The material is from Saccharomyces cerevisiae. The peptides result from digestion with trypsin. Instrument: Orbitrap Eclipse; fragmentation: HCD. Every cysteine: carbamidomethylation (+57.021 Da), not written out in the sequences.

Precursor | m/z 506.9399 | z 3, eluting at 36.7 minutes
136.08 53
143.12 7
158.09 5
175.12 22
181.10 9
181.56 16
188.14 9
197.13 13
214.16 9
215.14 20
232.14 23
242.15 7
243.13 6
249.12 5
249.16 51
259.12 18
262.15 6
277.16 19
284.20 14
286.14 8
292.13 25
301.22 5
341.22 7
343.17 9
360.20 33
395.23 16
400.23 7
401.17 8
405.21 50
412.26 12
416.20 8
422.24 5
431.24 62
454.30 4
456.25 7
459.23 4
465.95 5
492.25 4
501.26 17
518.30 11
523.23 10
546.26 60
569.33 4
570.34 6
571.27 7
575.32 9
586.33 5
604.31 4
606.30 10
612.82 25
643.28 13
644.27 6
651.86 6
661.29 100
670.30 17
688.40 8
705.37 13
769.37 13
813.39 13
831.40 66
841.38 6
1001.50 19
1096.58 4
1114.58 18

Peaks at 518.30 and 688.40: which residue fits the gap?
Delta = 170.10; match: lysine (K) with acetylation (residue mass 170.11).

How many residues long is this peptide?
Number of residues: 12.

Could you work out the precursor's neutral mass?
1517.798 Da [(m/z − 1.00728) × 3].

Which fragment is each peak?
immonium Y at 136.08; immonium K(ac) at 143.12; y1-17 at 158.09; y1 at 175.12; internal QL-28 at 214.16; y2 at 232.14; internal QL at 242.15; a2 at 249.16; b2 at 277.16; internal LK(+42.01) at 284.20; internal K(+42.01)D at 286.14; internal YQ at 292.13; internal K(+42.01)K(+42.01) at 341.22; y3-17 at 343.17; y3 at 360.20; internal K(+42.01)DD at 401.17; b3 at 405.21; internal QLK(+42.01) at 412.26; y7(2+) at 416.20; y4 at 431.24; internal LK(+42.01)K(+42.01) at 454.30; internal K(+42.01)K(+42.01)D at 456.25; y8-18(2+) at 492.25; y8(2+) at 501.26; b4 at 518.30; y5 at 546.26; internal LK(+42.01)K(+42.01)D at 569.33; internal K(+42.01)K(+42.01)DD at 571.27; internal YQLK(+42.01) at 575.32; y10-18(2+) at 612.82; y6-18 at 643.28; y6-17 at 644.27; y6 at 661.29; b5 at 688.40; y7-18 at 813.39; y7 at 831.40; y8 at 1001.50; y9-18 at 1096.58; y9 at 1114.58

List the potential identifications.
IYQLK(+42.01)K(+42.01)DDAQGR 90%

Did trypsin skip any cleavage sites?
Zero.

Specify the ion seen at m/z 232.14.
For m/z 232.14, the assignment is y2: the last 2 residues (GR), charge 1+.

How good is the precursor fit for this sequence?
Referenced to the computed m/z of 506.9352, the error is +9.2 ppm.